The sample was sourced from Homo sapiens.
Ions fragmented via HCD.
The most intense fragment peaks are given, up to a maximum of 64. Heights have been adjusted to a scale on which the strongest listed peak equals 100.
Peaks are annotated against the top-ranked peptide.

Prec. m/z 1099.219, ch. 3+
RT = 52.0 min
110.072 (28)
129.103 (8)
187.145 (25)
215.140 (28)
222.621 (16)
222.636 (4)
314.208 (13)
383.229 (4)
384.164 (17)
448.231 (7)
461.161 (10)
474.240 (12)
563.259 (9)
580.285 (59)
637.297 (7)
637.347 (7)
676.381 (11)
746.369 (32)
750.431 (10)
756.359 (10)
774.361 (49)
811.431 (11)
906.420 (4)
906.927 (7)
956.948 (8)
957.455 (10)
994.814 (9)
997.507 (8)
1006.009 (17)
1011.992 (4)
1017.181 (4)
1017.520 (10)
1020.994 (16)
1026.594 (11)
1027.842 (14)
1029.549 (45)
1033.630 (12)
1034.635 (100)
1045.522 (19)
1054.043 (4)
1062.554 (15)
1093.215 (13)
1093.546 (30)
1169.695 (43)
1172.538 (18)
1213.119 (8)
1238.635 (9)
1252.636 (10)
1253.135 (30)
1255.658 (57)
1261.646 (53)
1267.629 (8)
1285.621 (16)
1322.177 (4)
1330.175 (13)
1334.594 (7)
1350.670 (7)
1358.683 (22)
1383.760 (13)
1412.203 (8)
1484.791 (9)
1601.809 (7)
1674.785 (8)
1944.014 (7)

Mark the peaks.
384.164 (y3), 580.285 (y5), 1045.522 (y9), 1255.658 (y11), 1383.760 (y12), 1484.791 (y13), 811.431 (y14^2+), 1006.009 (y17^2+), 1062.554 (y18^2+), 1213.119 (y21^2+), 1261.646 (y22^2+), 1330.175 (y23^2+), 994.814 (y25^3+), 1027.842 (y26^3+), 215.140 (b2), 314.208 (b3), 474.240 (b4), 637.297 (b5), 774.361 (b6), 1172.538 (b10), 1285.621 (b11), 1674.785 (b14), 906.420 (b15^2+), 956.948 (b16^2+), 1020.994 (b17^2+), 1252.636 (b21^2+), 1358.683 (b23^2+), 563.259 (y5-NH3), 1238.635 (y11-NH3), 997.507 (y17-NH3^2+), 1054.043 (y18-NH3^2+), 1253.135 (y22-NH3^2+), 756.359 (b6-H2O), 1267.629 (b11-H2O), 1011.992 (b17-H2O^2+), 187.145 (a2), 746.369 (a6), 1093.215 (precursor-H2O^3+), 1093.546 (precursor-NH3^3+), 448.231 (int(PVHN)), 461.161 (int(C[+57.0215]YH)), 676.381 (int(PIPRPD)), 110.072 (immonium H), 906.927 (b15^2+ isotope), 957.455 (b16^2+ isotope)

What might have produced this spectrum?
TIVC[+57.0215]YHPSVDIPYEHTKPIPRPDPVHNN
Reliability: confident